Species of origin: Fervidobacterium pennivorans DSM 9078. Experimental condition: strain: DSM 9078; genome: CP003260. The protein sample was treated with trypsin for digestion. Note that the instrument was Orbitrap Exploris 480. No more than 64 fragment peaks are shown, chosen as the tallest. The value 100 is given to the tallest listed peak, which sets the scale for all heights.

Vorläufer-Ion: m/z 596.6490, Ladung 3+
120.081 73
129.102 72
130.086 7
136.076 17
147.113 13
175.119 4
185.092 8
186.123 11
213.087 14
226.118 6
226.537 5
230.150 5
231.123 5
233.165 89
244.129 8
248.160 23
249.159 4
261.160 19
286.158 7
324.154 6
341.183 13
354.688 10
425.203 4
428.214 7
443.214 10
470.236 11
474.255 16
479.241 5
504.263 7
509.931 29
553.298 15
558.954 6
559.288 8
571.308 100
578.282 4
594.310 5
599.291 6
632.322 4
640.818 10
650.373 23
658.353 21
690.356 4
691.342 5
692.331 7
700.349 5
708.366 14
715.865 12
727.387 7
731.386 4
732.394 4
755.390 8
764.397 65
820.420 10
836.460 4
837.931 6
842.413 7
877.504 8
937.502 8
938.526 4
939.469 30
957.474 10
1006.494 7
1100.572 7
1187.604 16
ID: IFPDKSYTKHPPETK (prob. 99%)
Modifications: none
Formula: C83H126N20O24
Calculated mass: 1786.9254 Da
Precursor error: -0.1 ppm
Share of listed intensity explained: 77%
Cleavages seen: 13 of 14
From protein: Large ribosomal subunit protein uL16 (rplP, H9UD90)
Taxon: Fervidobacterium pennivorans
Order not fixed by the main ion series: P12-E13
Labelled peaks: immonium F (120.081); y1-H2O (129.102); y1-NH3 (130.086); immonium Y (136.076); y1 (147.113); internal PD-CO (185.092); internal PD (213.087); y2-H2O (230.150); a2 (233.165); internal DK (244.129); y2 (248.160); b2 (261.160); y5++ (286.158); internal PPE (324.154); internal PDK (341.183); y6++ (354.688); internal PPET (425.203); internal PDKS (428.214); y4 (474.255); y13+++ (509.931); y5-H2O (553.298); y14+++ (558.954); y14+++ 13C (559.288); y5 (571.308); y10++ (594.310); y11++ (658.353); y6-H2O (690.356); y6-NH3 (691.342); y6 (708.366); y12++ (715.865); y13-H2O++ (755.390); y13++ (764.397); y7 (836.460); y14++ (837.931); y8 (937.502); y9 (1100.572); y10 (1187.604)